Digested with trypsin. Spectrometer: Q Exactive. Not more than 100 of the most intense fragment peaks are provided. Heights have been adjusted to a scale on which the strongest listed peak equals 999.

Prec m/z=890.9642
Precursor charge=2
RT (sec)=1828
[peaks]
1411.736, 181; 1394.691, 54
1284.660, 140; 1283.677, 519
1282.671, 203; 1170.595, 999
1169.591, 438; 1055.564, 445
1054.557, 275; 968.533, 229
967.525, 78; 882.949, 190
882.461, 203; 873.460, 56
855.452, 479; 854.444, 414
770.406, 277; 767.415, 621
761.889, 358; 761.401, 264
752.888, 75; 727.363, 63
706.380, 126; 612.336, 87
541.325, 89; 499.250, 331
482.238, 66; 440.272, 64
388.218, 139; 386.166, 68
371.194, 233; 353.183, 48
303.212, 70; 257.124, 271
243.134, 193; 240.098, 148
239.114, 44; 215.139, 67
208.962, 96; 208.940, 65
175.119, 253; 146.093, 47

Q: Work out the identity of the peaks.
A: [(175.119, "y1 +R"), (303.212, "y2 +K"), (440.272, "y3 +H"), (541.325, "y4 +T"), (767.415, "y6 +PE"), (854.444, "y7 +S"), (967.525, "y8 +L"), (1054.557, "y9 +S"), (1169.591, "y10 +D"), (1282.671, "y11 +I"), (243.134, "b2 +LE"), (371.194, "b3 +Q"), (499.250, "b4 +Q"), (612.336, "b5 +I"), (727.363, "b6 +D"), (353.183, "b3-H2O"), (215.139, "a2"), (882.461, "precursor-NH3²⁺"), (239.114, "int(TH)"), (257.124, "int(QQ)"), (386.166, "int(EQQ)")]

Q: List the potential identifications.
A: LEQQIDSLSPETHKR
Confidence: 99%
Lower-ranked matches: nothing close

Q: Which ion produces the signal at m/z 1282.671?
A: The peak at m/z 1282.671 comes from y11, that is, the last 11 residues (IDSLSPETHKR), charge 1+.

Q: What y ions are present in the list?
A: y1, y2, y3, y4, y6, y7, y8, y9, y10 and y11.